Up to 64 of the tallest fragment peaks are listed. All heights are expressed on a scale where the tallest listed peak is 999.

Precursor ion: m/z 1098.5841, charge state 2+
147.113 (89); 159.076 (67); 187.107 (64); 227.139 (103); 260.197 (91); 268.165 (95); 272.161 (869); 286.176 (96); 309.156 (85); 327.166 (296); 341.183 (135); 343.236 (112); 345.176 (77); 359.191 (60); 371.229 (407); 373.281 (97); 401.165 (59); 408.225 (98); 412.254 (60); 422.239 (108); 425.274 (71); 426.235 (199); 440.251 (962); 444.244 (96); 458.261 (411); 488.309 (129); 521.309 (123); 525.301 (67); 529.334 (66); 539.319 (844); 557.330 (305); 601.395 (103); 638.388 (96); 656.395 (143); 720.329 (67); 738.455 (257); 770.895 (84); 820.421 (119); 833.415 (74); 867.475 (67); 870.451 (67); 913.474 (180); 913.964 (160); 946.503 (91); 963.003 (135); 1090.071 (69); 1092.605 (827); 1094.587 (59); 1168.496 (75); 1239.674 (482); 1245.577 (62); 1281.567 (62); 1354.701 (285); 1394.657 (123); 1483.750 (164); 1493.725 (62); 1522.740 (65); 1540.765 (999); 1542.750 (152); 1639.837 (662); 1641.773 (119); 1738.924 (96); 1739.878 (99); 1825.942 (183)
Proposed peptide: SAIVSVVGEDFPQEHLDLLK, 0.99
Modifications: none | Theoretical neutral mass: 2195.1474 Da | Bonds covered: 16 of 19 | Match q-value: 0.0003 | Precursor neutral mass: 2195.154 Da | Residues whose order the peaks leave open: S1-A2, P12-E14
Peaks accounted for:
147.113: y1
260.197: y2
373.281: y3
488.309: y4
601.395: y5
738.455: y6
1092.605: y9
1239.674: y10
1354.701: y11
1483.750: y12
1540.765: y13
1639.837: y14
820.421: y14^2
1825.942: y16
913.474: y16^2
963.003: y17^2
159.076: b2
272.161: b3
371.229: b4
458.261: b5
557.330: b6
656.395: b7
440.251: b5-H2O
539.319: b6-H2O
638.388: b7-H2O
343.236: a4
529.334: a6
1090.071: parent-NH3^2
187.107: int(VS)
268.165: int(VSV-H2O)
286.176: int(VSV)
401.165: int(VGED)
720.329: int(PQEHLD)

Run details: The study's record names Cellulophaga lytica and Pseudosulfitobacter pseudonitzschiae. Sample conditions: material: cells from agar colonies; medium: RMAR agar (1.2% agar). For digestion, trypsin was used. Instrument = Orbitrap Exploris 480; fragmentation = HCD.